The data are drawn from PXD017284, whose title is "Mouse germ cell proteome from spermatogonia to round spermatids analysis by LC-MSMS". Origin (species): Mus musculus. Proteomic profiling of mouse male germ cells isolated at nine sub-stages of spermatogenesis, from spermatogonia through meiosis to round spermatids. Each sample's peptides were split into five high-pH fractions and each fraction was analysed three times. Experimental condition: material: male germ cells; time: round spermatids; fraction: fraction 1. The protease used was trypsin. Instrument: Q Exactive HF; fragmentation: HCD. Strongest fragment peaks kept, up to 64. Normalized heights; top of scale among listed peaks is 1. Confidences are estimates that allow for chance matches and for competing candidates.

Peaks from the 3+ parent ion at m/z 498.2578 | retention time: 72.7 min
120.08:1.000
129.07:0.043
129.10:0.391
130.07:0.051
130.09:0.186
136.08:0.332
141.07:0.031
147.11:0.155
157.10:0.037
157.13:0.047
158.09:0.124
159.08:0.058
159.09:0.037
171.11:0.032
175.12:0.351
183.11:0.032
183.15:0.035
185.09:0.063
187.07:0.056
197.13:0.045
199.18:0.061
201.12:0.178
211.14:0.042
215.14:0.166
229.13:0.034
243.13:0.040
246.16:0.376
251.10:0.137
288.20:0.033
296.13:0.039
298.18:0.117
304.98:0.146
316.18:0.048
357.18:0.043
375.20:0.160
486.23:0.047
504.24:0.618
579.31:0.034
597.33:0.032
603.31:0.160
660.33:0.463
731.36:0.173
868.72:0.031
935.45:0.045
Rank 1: TTLLEGFAGVEEAR
Certainty: confident
PTMs: none | Theoretical neutral mass: 1491.7569 Da | Precursor error: -3.6 ppm | Share of listed intensity explained: 74% | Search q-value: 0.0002 | Protein: Nuclear pore complex protein Nup214 (Nup214, Q80U93) | Position in protein: 764-777 | Organism: Mus musculus | Neutral mass: 1491.752 Da | Order not fixed by the main ion series: T1-L3, L4-E5, G6-F7
Interpreted peaks:
Imm-F 120.08
internal AG 129.07
internal GV-CO 129.10
internal GV 157.10
y1-NH3 158.09
internal EG-CO 159.08
y1 175.12
b2-H2O 185.09
internal EG 187.07
internal TL-H2O 197.13
internal TL 215.14
y2-NH3 229.13
internal LE 243.13
y2 246.16
b3-H2O 298.18
b3 316.18
y3-H2O 357.18
y3 375.20
y4-H2O 486.23
y4 504.24
b6-H2O 597.33
y5 603.31
y6 660.33
y7 731.36
y9 935.45